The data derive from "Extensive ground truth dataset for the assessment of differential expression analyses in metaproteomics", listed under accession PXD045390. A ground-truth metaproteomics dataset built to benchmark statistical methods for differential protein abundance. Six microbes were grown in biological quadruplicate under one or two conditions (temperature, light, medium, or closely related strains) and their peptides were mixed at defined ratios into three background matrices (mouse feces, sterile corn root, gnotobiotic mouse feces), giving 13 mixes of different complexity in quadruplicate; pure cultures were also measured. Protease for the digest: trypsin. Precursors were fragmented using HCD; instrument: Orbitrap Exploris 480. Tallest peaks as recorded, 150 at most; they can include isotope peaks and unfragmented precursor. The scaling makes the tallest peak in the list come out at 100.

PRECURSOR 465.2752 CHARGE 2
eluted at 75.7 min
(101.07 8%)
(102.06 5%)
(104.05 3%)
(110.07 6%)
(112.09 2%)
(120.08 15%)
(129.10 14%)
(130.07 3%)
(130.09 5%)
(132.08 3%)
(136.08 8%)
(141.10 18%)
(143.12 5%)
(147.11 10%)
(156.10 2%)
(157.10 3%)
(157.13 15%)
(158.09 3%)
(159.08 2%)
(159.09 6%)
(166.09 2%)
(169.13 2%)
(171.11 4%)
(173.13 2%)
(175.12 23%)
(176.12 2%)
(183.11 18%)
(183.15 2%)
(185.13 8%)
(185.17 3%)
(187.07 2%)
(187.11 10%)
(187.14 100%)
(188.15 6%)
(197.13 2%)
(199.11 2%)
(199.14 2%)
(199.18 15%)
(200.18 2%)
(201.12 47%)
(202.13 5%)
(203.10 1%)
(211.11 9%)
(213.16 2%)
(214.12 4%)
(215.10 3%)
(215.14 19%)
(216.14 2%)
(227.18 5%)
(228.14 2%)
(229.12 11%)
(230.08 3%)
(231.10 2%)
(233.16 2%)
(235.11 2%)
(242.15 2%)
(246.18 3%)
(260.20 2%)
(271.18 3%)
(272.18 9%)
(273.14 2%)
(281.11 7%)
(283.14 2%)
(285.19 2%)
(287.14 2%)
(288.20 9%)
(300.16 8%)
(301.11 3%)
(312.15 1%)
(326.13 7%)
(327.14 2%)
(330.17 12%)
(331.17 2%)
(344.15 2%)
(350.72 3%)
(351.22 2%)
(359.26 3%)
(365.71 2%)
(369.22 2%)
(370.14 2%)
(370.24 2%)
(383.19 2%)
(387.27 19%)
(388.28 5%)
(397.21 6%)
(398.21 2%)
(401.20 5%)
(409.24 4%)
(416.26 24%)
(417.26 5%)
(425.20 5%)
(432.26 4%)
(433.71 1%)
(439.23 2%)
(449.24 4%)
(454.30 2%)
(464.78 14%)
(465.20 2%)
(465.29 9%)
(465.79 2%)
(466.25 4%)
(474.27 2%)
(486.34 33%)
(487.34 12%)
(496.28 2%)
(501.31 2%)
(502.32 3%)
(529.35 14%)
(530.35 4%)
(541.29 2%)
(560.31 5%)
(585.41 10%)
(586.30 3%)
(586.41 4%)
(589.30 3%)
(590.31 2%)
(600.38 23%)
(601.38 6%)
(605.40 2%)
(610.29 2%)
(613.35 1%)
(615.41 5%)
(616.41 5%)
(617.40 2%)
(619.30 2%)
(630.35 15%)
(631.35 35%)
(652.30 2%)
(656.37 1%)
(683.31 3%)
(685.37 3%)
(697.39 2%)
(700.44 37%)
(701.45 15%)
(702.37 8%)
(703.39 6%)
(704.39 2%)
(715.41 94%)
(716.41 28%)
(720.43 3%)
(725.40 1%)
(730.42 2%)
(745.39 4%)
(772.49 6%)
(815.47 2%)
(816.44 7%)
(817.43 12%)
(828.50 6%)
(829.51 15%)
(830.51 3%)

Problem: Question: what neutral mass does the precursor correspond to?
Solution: 928.536 Da, calculated as (m/z − 1.00728) × 2.

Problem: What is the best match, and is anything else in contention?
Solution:
* TLDALGAIR (99%)

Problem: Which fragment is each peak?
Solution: 175.12 is y1; 288.20 is y2; 416.26 is y4; 529.35 is y5; 600.38 is y6; 715.41 is y7; 828.50 is y8; 215.14 is b2; 330.17 is b3; 401.20 is b4; 158.09 is y1-NH3; 271.18 is y2-NH3; 697.39 is y7-H2O; 197.13 is b2-H2O; 312.15 is b3-H2O; 383.19 is b4-H2O; 496.28 is b5-H2O; 187.14 is a2; 242.15 is internal ALG; 112.09 is Imm-R-NH3; 176.12 is y1 iso1; 188.15 is a2 iso1; 216.14 is b2 iso1; 331.17 is b3 iso1; 417.26 is y4 iso1; 530.35 is y5 iso1; 601.38 is y6 iso1; 716.41 is y7 iso1

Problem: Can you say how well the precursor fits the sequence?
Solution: +1.8 ppm, based on a calculated m/z of 465.2744.

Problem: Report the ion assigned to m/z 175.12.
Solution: m/z 175.12 represents y1, namely the last residue (R), charge 1+.

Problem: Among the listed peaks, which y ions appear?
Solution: y1, y2, y4, y5, y6, y7 and y8.